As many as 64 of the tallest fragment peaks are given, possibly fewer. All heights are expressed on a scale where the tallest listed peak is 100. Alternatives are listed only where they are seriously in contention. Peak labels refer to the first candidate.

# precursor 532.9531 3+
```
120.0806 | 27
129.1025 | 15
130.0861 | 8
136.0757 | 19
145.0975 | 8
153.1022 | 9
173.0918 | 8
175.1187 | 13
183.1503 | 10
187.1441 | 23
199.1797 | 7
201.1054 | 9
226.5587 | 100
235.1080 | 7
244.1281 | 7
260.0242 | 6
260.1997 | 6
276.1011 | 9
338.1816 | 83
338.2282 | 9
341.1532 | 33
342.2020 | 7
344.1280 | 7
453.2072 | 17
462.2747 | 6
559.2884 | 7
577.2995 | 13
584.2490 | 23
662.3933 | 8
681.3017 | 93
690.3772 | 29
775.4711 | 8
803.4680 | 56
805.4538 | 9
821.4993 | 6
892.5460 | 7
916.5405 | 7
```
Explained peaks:
  175.1187 y1 +R
  338.1816 y2 +Y
  453.2072 y3 +D
  584.2490 y4 +M
  681.3017 y5 +P
  341.1532 y5²⁺
  462.2747 b4
  577.2995 b5 +D
  690.3772 b6 +L
  803.4680 b7 +L
  916.5405 b8 +I
  559.2884 b5-H2O
  775.4711 a7
  342.2020 internal-LDL
  344.1280 internal-PMD
  136.0757 imm(Y)
Match: KGYLDLLIPMDYR (secure)
PTMs: none; Formula: C74H117N17O20S; Calculated mass: 1595.8382 Da; Mass error: -0.4 ppm; Intensity explained: 59%; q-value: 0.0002

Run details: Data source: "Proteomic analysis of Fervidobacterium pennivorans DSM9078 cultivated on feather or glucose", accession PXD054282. Biological source: Fervidobacterium pennivorans DSM 9078. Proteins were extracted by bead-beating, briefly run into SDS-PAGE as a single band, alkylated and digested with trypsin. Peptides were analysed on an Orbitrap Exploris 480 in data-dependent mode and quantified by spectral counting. Conditions of this sample: strain: DSM 9078; genome: CP003260. The protein sample was treated with trypsin for digestion. The instrument was Orbitrap Exploris 480.